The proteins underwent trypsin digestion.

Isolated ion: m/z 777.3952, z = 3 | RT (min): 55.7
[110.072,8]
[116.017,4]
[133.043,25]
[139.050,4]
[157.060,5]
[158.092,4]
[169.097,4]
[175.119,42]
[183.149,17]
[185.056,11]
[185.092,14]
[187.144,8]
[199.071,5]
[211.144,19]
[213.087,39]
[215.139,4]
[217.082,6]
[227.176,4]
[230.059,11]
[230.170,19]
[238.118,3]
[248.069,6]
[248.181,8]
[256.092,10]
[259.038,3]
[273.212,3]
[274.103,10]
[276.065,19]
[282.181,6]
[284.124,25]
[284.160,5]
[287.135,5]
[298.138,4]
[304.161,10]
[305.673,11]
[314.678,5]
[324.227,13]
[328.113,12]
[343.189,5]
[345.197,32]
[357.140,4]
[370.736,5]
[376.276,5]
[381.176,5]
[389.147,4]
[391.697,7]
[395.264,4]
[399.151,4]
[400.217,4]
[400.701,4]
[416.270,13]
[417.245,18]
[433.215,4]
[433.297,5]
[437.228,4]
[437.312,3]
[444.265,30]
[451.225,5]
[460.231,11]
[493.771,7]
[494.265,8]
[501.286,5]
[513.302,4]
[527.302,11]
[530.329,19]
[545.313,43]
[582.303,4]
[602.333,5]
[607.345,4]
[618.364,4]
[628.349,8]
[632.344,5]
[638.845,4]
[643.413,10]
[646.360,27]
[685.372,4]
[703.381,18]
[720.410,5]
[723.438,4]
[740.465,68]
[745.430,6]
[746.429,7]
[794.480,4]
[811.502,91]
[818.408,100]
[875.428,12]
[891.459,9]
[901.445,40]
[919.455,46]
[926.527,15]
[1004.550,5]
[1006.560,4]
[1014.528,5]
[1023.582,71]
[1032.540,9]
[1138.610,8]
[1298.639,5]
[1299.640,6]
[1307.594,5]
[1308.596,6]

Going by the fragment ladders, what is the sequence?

The precursor at m/z 777.3952, charge 3+, has a neutral mass of 2329.164 Da.

y series, C-terminal residue first, counted from water plus a proton (19.018):
y1 175.119: +156.101 = R
y2 304.161: +129.042 = E
y3 417.245: +113.084 = L/I
y4 530.329: +113.084 = L/I
y5 643.413: +113.084 = L/I
y6 740.465: +97.052 = P
y7 811.502: +71.037 = A
y8 926.527: +115.025 = D
y9 1023.582: +97.055 = P
y10 1138.610: +115.028 = D
y11 1298.639: +160.029 = C(+57.02)
Step from the final y ion to the whole peptide (MH+): 1031.53 = unidentified residues

b fragments, read from the N-terminus, starting with one proton (1.007):
b1 345.197: +344.190 = D with the terminal +229.16
b2 444.265: +99.068 = V
b3 545.313: +101.048 = T
b4 646.360: +101.047 = T
b5 703.381: +57.021 = G
b6 818.408: +115.027 = D
b7 919.455: +101.047 = T
b8 1032.540: +113.085 = L/I
b10 1307.594: +275.054 = a gap consistent with C(+57.02) + D

The match is [TMT6plex]-DVTTGDTLC[Carbamidomethyl]DPDAPIILER (calculated mass 2329.167 Da). The masses do not tell L from I, so that choice is not read from the ladders.

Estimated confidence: 99%
Marked peaks: 133.04 (immonium C(cam)) | 158.09 (y1-NH3) | 169.10 (internal-AP) | 175.12 (y1) | 183.15 (internal-PI-CO) | 185.09 (internal-DP-CO) | 187.14 (internal-TL-CO) | 199.07 (internal-DT-H2O) | 211.14 (internal-PI) | 213.09 (internal-DP) | 215.14 (internal-TL) | 217.08 (internal-DT) | 227.18 (internal-II) | 230.17 (intact tag) | 248.07 (internal-C[Carbamidomethyl]D-CO) | 256.09 (internal-TGD-H2O) | 274.10 (internal-TGD) | 276.07 (internal-C[Carbamidomethyl]D) | 282.18 (internal-API) | 284.12 (internal-PDA) | 287.14 (y2-NH3) | 304.16 (y2) | 324.23 (internal-PII) | 328.11 (internal-DPD) | 345.20 (b1) | 370.74 (y6^2+) | 381.18 (internal-PDAP) | 389.15 (internal-LC[Carbamidomethyl]D) | 395.26 (internal-APII) | 399.15 (internal-DPDA) | 400.22 (y3-NH3) | 416.27 (a2) | 417.25 (y3) | 437.31 (internal-PIIL) | 444.27 (b2) | 513.30 (y4-NH3) | 527.30 (b3-H2O) | 530.33 (y4) | 545.31 (b3) | 607.35 (internal-PDAPII) | 618.36 (a4) | 628.35 (b4-H2O) | 643.41 (y5) | 646.36 (b4) | 685.37 (b5-H2O) | 703.38 (b5) | 723.44 (y6-NH3) | 740.47 (y6) | 794.48 (y7-NH3) | 811.50 (y7) | 818.41 (b6) | 891.46 (a7) | 901.45 (b7-H2O) | 919.46 (b7) | 926.53 (y8) | 1004.55 (a8) | 1006.56 (y9-NH3) | 1014.53 (b8-H2O) | 1023.58 (y9) | 1032.54 (b8) | 1138.61 (y10) | 1298.64 (y11) | 1299.64 (y11 isotope) | 1307.59 (b10) | 1308.60 (b10 isotope)